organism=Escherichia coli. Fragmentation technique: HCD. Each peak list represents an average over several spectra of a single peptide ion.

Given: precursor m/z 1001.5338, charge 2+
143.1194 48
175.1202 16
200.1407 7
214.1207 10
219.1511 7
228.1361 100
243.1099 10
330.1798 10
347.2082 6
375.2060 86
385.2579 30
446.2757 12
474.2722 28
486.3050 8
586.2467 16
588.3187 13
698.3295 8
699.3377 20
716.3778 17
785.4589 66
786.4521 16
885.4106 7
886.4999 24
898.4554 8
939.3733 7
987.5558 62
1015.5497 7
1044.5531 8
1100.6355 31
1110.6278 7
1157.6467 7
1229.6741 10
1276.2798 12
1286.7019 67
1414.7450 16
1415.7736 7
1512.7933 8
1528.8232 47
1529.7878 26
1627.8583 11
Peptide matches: {"(+57.02)-LGFVNQGEITTPTTTPIR": 0.99}
PTMs: carbamidomethylation on the N-terminus
Molecular formula: C88H144N24O29
Calculated mass: 2001.0531 Da
Bond coverage: 13 of 17
Protein match: Probable acyltransferase FabY (fabY, P0ADQ2)
Residues: 136-153
Protein's organism: Escherichia coli
Order not fixed by the main ion series: L1-G2, P12-T14, P16-I17
Assignments: b2 = 228.1361, b3 = 375.2060, y12 = 1286.7019, y7 = 785.4589, y9 = 987.5558, a1 = 143.1194, y14 = 1528.8232, y10 = 1100.6355, y3 = 385.2579, b4 = 474.2722, y8 = 886.4999, b6-NH3 = 699.3377, b6 = 716.3778, y7 iso1 = 786.4521, y1 = 175.1202, y13 = 1414.7450, b5 = 588.3187, a4 = 446.2757, y15 = 1627.8583, y11 = 1229.6741, internal-VN = 214.1207, internal-NQ = 243.1099, y4 = 486.3050, b8-NH3 = 885.4106, a2 = 200.1407, a3 = 347.2082